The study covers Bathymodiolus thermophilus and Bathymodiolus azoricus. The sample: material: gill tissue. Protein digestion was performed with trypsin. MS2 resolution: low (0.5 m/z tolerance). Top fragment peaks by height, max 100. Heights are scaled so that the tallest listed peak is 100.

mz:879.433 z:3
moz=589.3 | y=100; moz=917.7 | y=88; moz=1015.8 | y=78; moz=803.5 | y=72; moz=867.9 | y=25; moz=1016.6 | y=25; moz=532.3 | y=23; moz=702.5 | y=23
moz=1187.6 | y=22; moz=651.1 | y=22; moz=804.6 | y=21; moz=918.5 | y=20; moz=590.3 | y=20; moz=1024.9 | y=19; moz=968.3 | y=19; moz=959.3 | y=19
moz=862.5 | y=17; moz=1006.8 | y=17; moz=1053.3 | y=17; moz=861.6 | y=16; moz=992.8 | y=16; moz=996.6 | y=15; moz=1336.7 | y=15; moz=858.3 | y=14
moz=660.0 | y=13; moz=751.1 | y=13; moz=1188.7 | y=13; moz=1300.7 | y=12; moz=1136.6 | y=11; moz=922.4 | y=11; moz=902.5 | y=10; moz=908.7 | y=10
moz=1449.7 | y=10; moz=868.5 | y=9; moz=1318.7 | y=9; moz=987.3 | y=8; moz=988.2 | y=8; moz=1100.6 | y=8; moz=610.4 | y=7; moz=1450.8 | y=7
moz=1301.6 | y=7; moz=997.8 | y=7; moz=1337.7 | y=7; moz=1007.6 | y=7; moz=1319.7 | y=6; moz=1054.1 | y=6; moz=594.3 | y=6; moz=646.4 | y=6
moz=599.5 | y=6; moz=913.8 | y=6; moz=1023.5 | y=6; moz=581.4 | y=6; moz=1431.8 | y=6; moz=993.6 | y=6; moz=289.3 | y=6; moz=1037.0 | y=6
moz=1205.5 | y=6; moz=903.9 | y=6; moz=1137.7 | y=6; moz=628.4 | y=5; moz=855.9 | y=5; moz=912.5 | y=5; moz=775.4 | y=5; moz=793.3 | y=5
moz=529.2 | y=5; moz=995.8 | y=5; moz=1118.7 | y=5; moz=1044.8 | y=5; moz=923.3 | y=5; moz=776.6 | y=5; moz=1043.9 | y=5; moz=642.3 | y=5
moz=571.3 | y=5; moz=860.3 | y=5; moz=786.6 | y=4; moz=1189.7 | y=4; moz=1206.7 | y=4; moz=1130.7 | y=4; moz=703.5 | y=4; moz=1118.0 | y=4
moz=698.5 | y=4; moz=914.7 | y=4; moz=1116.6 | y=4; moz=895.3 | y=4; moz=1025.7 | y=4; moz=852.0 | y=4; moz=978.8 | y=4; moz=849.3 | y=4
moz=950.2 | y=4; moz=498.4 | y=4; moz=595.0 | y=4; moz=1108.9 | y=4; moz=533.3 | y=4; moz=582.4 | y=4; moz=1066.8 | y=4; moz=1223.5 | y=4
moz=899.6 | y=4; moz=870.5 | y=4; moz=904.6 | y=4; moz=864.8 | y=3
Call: ESGDGTVFETLSILGNNVTIGGADNR
ID confidence: 99%
Elemental formula: C110H178N32O43
Calculated mass: 2635.2726 Da
Cleavages seen: 16 of 25
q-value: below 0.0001
Fragment annotation:
m/z 289.3: y2 +NR
m/z 532.3: y5 +GAD
m/z 589.3: y6 +G
m/z 702.5: y7 +I
m/z 803.5: y8 +T
m/z 902.5: y9 +V
m/z 1016.6: y10 +N
m/z 1130.7: y11 +N
m/z 1187.6: y12 +G
m/z 1300.7: y13 +L
m/z 651.1: y13²⁺
m/z 751.1: y15²⁺ +SI
m/z 858.3: y17²⁺ +TL
m/z 646.4: b7
m/z 793.3: b8 +F
m/z 922.4: b9 +E
m/z 1023.5: b10 +T
m/z 1136.6: b11 +L
m/z 1223.5: b12 +S
m/z 1336.7: b13 +I
m/z 1449.7: b14 +L
m/z 867.9: b17²⁺ +GNN
m/z 917.7: b18²⁺ +V
m/z 968.3: b19²⁺ +T
m/z 1024.9: b20²⁺ +I
m/z 1053.3: b21²⁺ +G
m/z 571.3: y6-H2O
m/z 987.3: y19-H2O²⁺
m/z 529.2: b6-H2O
m/z 775.4: b8-H2O
m/z 1318.7: b13-H2O
m/z 660.0: b13-H2O²⁺
m/z 1431.8: b14-H2O
m/z 908.7: b18-H2O²⁺
m/z 959.3: b19-H2O²⁺
m/z 1015.8: b20-H2O²⁺
m/z 533.3: y5 13C
m/z 590.3: y6 13C
m/z 703.5: y7 13C
m/z 804.6: y8 13C
m/z 923.3: b9 13C
m/z 1137.7: b11 13C
m/z 1188.7: y12 13C
m/z 1301.6: y13 13C
m/z 1319.7: b13-H2O 13C
m/z 1337.7: b13 13C
m/z 1450.8: b14 13C